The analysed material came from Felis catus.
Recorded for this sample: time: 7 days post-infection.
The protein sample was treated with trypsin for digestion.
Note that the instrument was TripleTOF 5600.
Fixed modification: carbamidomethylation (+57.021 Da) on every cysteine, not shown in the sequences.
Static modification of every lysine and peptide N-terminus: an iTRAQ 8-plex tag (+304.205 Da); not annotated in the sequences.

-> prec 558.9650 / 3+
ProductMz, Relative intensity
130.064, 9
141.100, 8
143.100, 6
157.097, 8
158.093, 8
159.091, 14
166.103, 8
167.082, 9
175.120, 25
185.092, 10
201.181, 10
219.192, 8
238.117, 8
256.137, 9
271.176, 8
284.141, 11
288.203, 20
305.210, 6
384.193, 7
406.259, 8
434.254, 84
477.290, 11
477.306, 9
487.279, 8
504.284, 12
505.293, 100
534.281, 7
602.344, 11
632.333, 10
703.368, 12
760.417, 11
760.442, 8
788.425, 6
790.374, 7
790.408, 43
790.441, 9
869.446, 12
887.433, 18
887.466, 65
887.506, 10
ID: EAPWPSAQSEIR 0.99
Monoisotopic mass: 1673.8680 Da
Precursor mass error: +3.1 ppm
Intensity explained: 76%
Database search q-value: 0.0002
Protein match: GTPase activating protein and VPS9 domains 1 (GAPVD1, A0ABI7ZY76)
Species: Felis catus
Precursor neutral mass: 1673.873 Da
Residues the ladder does not order: S9-E10
Marked peaks: 505.293 (b2), 434.254 (b1), 887.466 (y8), 790.408 (y7), 175.120 (y1), 288.203 (y2), 159.091 (immonium W), 703.368 (y6), 869.446 (y8-H2O), 504.284 (y4), 602.344 (b3), 477.290 (a2), 284.141 (internal PW), 632.333 (y5), 185.092 (internal PS), 167.082 (internal PS-H2O), 271.176 (y2-NH3), 157.097 (internal PS-CO), 487.279 (b2-H2O), 406.259 (a1), 158.093 (y1-NH3), 788.425 (b4)